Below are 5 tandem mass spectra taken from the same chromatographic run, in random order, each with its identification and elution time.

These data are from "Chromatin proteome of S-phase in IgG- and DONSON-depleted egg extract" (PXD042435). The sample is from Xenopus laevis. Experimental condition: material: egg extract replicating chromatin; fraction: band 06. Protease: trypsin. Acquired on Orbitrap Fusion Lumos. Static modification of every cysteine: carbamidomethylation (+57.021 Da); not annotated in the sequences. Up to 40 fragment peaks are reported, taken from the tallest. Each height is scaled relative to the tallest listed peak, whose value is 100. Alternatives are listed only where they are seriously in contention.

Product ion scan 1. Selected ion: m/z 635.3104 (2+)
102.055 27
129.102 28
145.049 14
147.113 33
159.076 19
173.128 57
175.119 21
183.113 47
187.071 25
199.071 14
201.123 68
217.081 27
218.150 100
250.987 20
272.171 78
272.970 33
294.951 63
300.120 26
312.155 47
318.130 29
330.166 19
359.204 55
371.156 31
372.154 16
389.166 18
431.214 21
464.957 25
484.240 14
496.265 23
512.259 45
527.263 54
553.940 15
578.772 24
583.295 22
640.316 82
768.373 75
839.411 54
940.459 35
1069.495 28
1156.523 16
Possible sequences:
  ISETAQGSHSPR (0.99)
Labelled peaks: 175.119 = y1+ | 272.171 = y2+ | 359.204 = y3+ | 496.265 = y4+ | 583.295 = y5+ | 640.316 = y6+ | 768.373 = y7+ | 839.411 = y8+ | 940.459 = y9+ | 1069.495 = y10+ | 1156.523 = y11+ | 578.772 = y11++ | 201.123 = b2+ | 330.166 = b3+ | 431.214 = b4+ | 183.113 = b2-H2O+ | 312.155 = b3-H2O+ | 484.240 = b5-H2O+ | 173.128 = a2+ | 199.071 = internal SE-H2O | 217.081 = internal SE | 300.120 = internal SET-H2O | 318.130 = internal SET | 389.166 = internal SETA | 102.055 = immonium E
tR = 12.1 min

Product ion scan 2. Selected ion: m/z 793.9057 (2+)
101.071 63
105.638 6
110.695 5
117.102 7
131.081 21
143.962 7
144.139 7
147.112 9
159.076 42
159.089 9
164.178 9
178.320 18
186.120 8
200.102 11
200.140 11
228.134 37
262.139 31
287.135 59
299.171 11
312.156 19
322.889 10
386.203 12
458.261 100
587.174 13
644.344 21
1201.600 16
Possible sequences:
  SAQVTLDEVWPVDK (0.99)
Labelled peaks: 147.112 = y1+ | 262.139 = y2+ | 458.261 = y4+ | 644.344 = y5+ | 1201.600 = y10+ | 159.076 = b2+ | 287.135 = b3+ | 386.203 = b4+ | 131.081 = a2+ | 200.102 = internal AQ | 200.140 = internal QV-CO | 228.134 = internal QV | 299.171 = internal AQV | 312.156 = internal PVD | 101.071 = immonium Q | 159.089 = immonium W
tR = 23.8 min

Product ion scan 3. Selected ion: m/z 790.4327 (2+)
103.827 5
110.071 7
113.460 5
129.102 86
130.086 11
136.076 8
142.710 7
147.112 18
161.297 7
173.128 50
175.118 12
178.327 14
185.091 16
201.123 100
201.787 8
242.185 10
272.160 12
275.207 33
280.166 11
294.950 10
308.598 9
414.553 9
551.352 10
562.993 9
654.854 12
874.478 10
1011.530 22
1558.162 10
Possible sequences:
  SLAPSIHGHEYIKK (0.99)
Labelled peaks: 147.112 = y1+ | 275.207 = y2+ | 551.352 = y4+ | 874.478 = y7+ | 1011.530 = y8+ | 654.854 = y11++ | 201.123 = b2+ | 272.160 = b3+ | 129.102 = y1-H2O+ | 130.086 = y1-NH3+ | 173.128 = a2+ | 185.091 = internal PS | 242.185 = internal IK | 110.071 = immonium H | 136.076 = immonium Y
tR = 15.1 min

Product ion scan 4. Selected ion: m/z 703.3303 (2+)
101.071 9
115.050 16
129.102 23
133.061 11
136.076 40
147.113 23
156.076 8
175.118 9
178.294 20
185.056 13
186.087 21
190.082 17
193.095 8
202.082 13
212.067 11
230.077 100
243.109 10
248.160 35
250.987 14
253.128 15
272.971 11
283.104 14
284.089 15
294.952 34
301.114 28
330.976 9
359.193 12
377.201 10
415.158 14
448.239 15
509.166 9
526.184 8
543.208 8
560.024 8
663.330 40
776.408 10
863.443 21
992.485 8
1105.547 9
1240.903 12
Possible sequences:
  DNANQSLSQAETK (0.99)
Labelled peaks: 147.113 = y1+ | 248.160 = y2+ | 377.201 = y3+ | 448.239 = y4+ | 663.330 = y6+ | 776.408 = y7+ | 863.443 = y8+ | 1105.547 = y10+ | 230.077 = b2+ | 301.114 = b3+ | 415.158 = b4+ | 129.102 = y1-H2O+ | 359.193 = y3-H2O+ | 212.067 = b2-H2O+ | 283.104 = b3-H2O+ | 284.089 = b3-NH3+ | 526.184 = b5-NH3+ | 202.082 = a2+ | 186.087 = internal NA | 243.109 = internal NQ | 101.071 = immonium Q
tR = 13.7 min

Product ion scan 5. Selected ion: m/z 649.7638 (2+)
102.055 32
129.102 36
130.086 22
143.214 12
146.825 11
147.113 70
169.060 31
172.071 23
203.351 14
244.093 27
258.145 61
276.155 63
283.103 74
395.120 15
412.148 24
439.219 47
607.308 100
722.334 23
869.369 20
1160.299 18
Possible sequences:
  EGNEM(ox)DPAYEK (0.99)
Labelled peaks: 147.113 = y1+ | 276.155 = y2+ | 439.219 = y3+ | 607.308 = y5+ | 722.334 = y6+ | 869.369 = y7+ | 129.102 = y1-H2O+ | 130.086 = y1-NH3+ | 258.145 = y2-H2O+ | 169.060 = b2-H2O+ | 283.103 = b3-H2O+ | 412.148 = b4-H2O+ | 102.055 = a1+ | 172.071 = internal GN | 244.093 = internal NE
tR = 13.0 min